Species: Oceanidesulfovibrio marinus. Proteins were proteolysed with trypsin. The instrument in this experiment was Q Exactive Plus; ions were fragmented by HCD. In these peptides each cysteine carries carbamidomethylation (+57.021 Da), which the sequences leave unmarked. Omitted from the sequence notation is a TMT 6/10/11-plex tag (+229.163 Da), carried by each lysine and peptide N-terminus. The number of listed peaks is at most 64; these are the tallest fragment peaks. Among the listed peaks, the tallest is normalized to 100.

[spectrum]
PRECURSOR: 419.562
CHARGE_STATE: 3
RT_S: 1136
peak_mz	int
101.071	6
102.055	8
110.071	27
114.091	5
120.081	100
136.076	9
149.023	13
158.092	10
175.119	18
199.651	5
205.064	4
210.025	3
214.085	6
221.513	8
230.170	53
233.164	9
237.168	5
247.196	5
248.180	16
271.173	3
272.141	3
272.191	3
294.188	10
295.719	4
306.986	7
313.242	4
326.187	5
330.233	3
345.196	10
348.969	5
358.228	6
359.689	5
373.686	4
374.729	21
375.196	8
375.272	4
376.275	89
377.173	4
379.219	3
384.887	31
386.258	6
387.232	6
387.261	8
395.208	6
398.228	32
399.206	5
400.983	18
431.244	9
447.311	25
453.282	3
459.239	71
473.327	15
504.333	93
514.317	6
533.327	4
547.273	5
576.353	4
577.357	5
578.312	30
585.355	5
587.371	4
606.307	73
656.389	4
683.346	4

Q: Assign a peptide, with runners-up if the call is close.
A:
1) DNFM(ox)GAK (high)

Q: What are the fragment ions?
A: 120.081 (imm. F), 205.064 (internal-M(ox)G), 230.170 (tag ion), 294.188 (y4-CH4SO++), 326.187 (y4++), 345.196 (b1), 376.275 (y1), 398.228 (prec-CH4SO+++), 431.244 (a2), 447.311 (y2), 459.239 (b2), 504.333 (y3), 578.312 (a3), 587.371 (y4-CH4SO), 606.307 (b3)

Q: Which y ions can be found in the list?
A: y1, y2, y3 and y4.

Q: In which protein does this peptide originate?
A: ATP-dependent Clp protease proteolytic subunit (clpP, A0A6P1ZFE2), residues 174 to 180.

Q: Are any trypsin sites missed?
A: Missed cleavages: none.

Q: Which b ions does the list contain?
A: b1, b2 and b3.